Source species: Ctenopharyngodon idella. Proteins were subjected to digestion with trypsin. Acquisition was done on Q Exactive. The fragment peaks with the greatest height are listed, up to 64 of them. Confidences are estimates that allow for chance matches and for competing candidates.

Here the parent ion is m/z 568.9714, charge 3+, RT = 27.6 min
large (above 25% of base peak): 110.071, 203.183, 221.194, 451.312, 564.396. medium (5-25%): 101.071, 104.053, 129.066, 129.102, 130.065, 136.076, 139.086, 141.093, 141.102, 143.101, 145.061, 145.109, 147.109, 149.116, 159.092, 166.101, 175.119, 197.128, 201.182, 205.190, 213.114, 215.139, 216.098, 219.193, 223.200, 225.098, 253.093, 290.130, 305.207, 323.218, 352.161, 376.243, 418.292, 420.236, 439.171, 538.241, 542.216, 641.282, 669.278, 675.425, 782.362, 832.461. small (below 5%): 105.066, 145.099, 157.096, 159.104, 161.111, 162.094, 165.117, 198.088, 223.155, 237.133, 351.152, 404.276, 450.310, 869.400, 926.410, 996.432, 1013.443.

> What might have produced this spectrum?
MWDHVLSGSQIK[iTRAQ8plex] (very high, 99%)

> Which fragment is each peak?
y1 451.312 | Imm-H 110.071 | y2 564.396 | b5 669.278 | Imm-Q 101.071 | Imm-M 104.053 | a5 641.282 | b6 782.362 | internal DHV 352.161 | a2 290.130 | y3-NH3 675.425 | Imm-W 159.092 | internal WDH 439.171 | b9 1013.443 | b7 869.400 | b8 926.410

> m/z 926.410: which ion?
m/z: 926.410 | Ion: b8 | Description: the first 8 residues (MWDHVLSG), charge 1+